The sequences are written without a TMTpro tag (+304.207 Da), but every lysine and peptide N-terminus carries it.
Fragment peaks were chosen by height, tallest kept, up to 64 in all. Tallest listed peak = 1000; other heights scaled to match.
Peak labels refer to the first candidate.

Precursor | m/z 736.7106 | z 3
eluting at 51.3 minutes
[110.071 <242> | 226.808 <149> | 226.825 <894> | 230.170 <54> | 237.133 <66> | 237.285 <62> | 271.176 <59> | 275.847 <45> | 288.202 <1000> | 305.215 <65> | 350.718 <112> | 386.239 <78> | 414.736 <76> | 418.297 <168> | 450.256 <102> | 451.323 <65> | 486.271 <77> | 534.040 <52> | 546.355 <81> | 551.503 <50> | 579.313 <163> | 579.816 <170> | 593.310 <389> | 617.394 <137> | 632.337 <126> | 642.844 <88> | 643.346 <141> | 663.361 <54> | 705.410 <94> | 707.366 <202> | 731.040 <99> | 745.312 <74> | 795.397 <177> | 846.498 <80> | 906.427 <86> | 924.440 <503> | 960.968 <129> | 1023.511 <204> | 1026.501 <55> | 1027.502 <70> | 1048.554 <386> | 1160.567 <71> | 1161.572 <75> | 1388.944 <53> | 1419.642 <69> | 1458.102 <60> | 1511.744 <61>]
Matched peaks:
- y2+, 288.20
- y6+, 632.34
- y7+, 795.40
- y8+, 924.44
- y9+, 1023.51
- y10+, 1160.57
- y13+, 1419.64
- b1+, 418.30
- b2+, 546.36
- b3+, 617.39
- b6+, 846.50
- b8+, 1048.55
- b9++, 593.31
- b10++, 642.84
- b11++, 707.37
- b16++, 960.97
- y2-NH3+, 271.18
- y8-H2O+, 906.43
- precursor-NH3+++, 731.04
- int(HV), 237.13
- Imm-H, 110.07
- tag ion, 305.22
- y10+ isotope, 1161.57
Possible identities:
- IQATAGSDHVEYGTADIR (confidence 0.99)
Theoretical neutral mass: 2207.1143 Da | Error: -2.0 ppm | Explained intensity: 62% | Protein match: Uncharacterized protein (Bd2379, Q6MKK9) | Neutral mass: 2207.110 Da | Order not shown by the fragments: T4-A5, S7-D8, G13-D16, I17-R18

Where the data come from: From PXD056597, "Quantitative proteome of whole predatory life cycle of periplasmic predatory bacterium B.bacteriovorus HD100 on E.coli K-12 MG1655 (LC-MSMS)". Organism(s): Bdellovibrio bacteriovorus HD100. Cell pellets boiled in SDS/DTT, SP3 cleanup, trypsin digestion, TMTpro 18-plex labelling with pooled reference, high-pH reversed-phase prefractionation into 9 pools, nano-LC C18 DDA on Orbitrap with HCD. The sample: strain: HD100 and K-12 MG1655; material: cell pellet; genotype: wild type; medium: Ca/HEPES buffer. The enzyme used for digestion was trypsin. Instrument of acquisition: Orbitrap Fusion Lumos.